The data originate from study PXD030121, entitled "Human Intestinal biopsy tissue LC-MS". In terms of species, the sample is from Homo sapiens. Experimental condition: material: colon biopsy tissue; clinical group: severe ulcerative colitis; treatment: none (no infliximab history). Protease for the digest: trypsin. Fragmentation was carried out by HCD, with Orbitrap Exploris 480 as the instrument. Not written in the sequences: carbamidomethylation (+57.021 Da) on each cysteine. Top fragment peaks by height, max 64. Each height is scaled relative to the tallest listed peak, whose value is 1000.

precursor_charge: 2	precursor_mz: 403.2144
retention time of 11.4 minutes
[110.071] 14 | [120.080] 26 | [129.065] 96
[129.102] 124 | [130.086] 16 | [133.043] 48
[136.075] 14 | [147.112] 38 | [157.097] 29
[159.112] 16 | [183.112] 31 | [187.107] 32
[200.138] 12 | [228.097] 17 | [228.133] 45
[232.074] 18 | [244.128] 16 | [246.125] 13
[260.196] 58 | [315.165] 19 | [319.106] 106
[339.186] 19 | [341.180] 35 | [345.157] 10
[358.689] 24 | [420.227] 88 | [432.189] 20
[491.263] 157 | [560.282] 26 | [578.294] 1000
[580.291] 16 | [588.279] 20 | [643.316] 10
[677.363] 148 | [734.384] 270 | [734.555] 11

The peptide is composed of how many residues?
The peptide has 8 residues.

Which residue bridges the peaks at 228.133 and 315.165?
The two peaks differ by 87.032; this matches serine (S), residue mass 87.032.

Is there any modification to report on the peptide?
Modifications to report: none.

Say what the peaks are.
147.112: y1 +K
260.196: y2 +I
420.227: y3 +C
491.263: y4 +A
578.294: y5 +S
677.363: y6 +V
339.186: y6++
734.384: y7 +G
129.065: b2 +AG
228.133: b3 +V
315.165: b4 +S
129.102: y1-H2O
130.086: y1-NH3
560.282: y5-H2O
358.689: y7-H2O++
200.138: a3
157.097: internal GV
159.112: internal VS-CO
187.107: internal VS
232.074: internal AC
244.128: internal GVS
319.106: internal SAC
345.157: internal ACI
432.189: internal SACI
133.043: imm C(cam)

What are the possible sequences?
#1 AGVSACIK, secure

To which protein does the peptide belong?
Tetraspanin-8 (TSPAN8, P19075), residues 2 to 9.

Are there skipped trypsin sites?
Missed cleavages: none.